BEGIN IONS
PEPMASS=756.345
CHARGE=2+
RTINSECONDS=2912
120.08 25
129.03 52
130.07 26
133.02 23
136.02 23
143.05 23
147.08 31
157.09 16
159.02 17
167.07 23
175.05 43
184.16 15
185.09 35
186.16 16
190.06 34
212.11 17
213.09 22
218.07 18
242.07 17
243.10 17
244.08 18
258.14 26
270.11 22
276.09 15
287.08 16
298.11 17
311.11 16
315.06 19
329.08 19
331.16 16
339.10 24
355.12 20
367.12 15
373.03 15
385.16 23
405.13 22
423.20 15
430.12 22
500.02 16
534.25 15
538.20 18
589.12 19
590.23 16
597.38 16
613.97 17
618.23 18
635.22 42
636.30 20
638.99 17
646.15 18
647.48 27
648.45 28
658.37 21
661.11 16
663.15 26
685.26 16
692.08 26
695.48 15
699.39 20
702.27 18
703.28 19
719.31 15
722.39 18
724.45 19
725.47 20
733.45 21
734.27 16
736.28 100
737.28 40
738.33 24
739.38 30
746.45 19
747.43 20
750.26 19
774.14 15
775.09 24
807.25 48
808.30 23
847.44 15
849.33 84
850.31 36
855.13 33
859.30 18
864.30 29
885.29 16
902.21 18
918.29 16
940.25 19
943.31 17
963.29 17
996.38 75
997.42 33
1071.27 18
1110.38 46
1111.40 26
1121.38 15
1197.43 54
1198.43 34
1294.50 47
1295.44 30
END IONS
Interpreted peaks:
m/z 120.08: imm F
m/z 175.05: y1
m/z 190.06: a1
m/z 218.07: b1
m/z 287.08: a2 or y2-NH3
m/z 315.06: b2
m/z 405.13: y3
m/z 534.25: y4
m/z 635.22: y5
m/z 636.30: y5 M+1
m/z 646.15: b5-NH3
m/z 663.15: b5
m/z 736.28: y6
m/z 737.28: y6 M+1
m/z 747.43: parent-H2O 2+
m/z 849.33: y7
m/z 850.31: y7 M+1
m/z 859.30: b7-H2O
m/z 996.38: y8
m/z 997.42: y8 M+1
m/z 1110.38: y9
m/z 1111.40: y9 M+1
m/z 1197.43: y10
m/z 1198.43: y10 M+1
m/z 1294.50: y11
m/z 1295.44: y11 M+1
First choice: [Carbamidomethyl]-C[Carbamidomethyl]PSNFITTETER
Match probability: 0.90
Modified residues: carbamidomethylation on the N-terminus and carbamidomethylation on C1; Formula: C62H98N18O24S; Protein: Uncharacterized protein (A0A913XE27); Organism: Exaiptasia diaphana; Observed mass: 1510.675 Da; Order not shown by the fragments: T10-E11

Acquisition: Sampled organism(s): Exaiptasia diaphana. Sample details: material: host tissue fraction (symbionts removed). The protease here was trypsin. The instrument was Orbitrap Fusion Lumos, and the fragmentation method was HCD. Expect fragment mass errors of up to 0.5 m/z.